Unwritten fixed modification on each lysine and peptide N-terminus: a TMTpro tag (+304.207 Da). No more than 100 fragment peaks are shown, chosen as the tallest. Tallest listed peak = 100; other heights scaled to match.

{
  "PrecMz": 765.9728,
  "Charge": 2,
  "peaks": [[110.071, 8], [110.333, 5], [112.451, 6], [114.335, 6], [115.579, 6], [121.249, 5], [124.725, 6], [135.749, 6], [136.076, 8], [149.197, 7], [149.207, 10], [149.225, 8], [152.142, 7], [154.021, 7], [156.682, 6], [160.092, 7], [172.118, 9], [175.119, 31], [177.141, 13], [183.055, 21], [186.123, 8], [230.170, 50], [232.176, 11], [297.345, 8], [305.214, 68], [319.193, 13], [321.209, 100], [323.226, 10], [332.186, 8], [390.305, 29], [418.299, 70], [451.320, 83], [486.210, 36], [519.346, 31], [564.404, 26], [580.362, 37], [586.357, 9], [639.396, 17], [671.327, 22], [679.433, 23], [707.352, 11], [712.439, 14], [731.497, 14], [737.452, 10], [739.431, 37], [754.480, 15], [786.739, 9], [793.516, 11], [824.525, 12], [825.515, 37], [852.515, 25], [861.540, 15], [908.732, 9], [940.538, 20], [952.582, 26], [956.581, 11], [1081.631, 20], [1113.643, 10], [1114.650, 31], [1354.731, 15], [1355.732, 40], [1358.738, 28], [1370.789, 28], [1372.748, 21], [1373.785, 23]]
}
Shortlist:
#1 LTGYIVEK: 0.30
#2 ITGYLVEK: 0.30
#3 ITGYIVEK: 0.30
Neutral mass: 1529.931 Da
Ion assignments, assuming the first:
451.320	y_1
580.362	y_2
679.433	y_3
1113.643	y_7
418.299	b_1
519.346	b_2
739.431	b_4
852.515	b_5
390.305	a_1
824.525	a_5
136.076	Imm-Y
305.214	tag ion

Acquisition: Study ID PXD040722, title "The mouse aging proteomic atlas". Species of origin: Mus musculus. Sample details: strain: C57BL/6J; genotype: wild type; mixed in run: ages 6, 15, 24 and 30 months. Digestion was done with trypsin. Instrument of acquisition: Orbitrap Fusion Lumos.